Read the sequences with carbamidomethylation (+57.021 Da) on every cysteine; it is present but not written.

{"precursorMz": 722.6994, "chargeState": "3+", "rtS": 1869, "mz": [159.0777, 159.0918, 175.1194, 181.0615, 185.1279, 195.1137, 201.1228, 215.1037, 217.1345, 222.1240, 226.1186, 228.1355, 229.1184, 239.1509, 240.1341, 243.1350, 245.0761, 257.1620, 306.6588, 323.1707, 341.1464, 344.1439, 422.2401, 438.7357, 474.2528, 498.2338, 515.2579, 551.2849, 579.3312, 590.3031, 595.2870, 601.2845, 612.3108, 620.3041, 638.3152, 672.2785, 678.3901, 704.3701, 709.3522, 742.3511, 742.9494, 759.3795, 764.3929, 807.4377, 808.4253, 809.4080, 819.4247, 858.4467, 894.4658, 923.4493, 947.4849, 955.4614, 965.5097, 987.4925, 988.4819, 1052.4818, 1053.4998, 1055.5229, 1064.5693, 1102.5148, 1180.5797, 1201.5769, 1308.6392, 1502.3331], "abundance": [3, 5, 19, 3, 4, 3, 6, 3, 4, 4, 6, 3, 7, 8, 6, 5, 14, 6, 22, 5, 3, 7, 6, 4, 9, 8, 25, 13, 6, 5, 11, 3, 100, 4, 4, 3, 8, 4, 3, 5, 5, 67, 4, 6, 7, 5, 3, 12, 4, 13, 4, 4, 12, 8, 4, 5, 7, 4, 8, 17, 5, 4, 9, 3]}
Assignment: KQPPGAVESAVDEVFPPNER
Estimated probability: 99%
Explained intensity: 85% | Bond coverage: 13 of 19 | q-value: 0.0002 | Taxon: Toxoplasma gondii | Observed mass: 2165.076 Da
Identified fragments: 175.1194 (y1); 515.2579 (y4); 612.3108 (y5); 306.6588 (y5++); 759.3795 (y6); 858.4467 (y7); 987.4925 (y8); 1102.5148 (y9); 1201.5769 (y10); 601.2845 (y10++); 955.4614 (y18++); 257.1620 (b2); 579.3312 (b6); 678.3901 (b7); 807.4377 (b8); 894.4658 (b9); 965.5097 (b10); 1064.5693 (b11); 590.3031 (b12++); 1308.6392 (b13); 704.3701 (b14++); 498.2338 (y4-NH3); 595.2870 (y5-NH3); 742.3511 (y6-NH3); 239.1509 (b2-H2O); 240.1341 (b2-NH3); 217.1345 (b4-H2O++); 438.7357 (b9-H2O++); 947.4849 (b10-H2O); 474.2528 (b10-H2O++); 923.4493 (b18-NH3++); 159.0777 (internal-SA); 195.1137 (internal-PP); 201.1228 (internal-VE-CO); 215.1037 (internal-VD); 226.1186 (internal-QP); 228.1355 (internal-GAV); 229.1184 (internal-VE); 245.0761 (internal-DE); 323.1707 (internal-QPP); 341.1464 (internal-PNE); 344.1439 (internal-VDE); 422.2401 (internal-PPGAV); 551.2849 (internal-PPGAVE)

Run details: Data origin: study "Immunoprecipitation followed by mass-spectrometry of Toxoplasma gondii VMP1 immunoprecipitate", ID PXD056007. The analysed material came from Toxoplasma gondii RH. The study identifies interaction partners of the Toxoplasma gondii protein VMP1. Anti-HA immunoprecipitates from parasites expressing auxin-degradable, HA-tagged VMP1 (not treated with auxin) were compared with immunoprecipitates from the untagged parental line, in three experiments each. Recorded for this sample: strain: RH TIR1; material: tachyzoites grown in human foreskin fibroblasts; genotype: parental (RHTIR1); treatment: no auxin (IAA); time: 48 h post-infection; extract: anti-HA immunoprecipitate. Digestion was done with trypsin. Data were collected with HCD fragmentation on Q Exactive HF.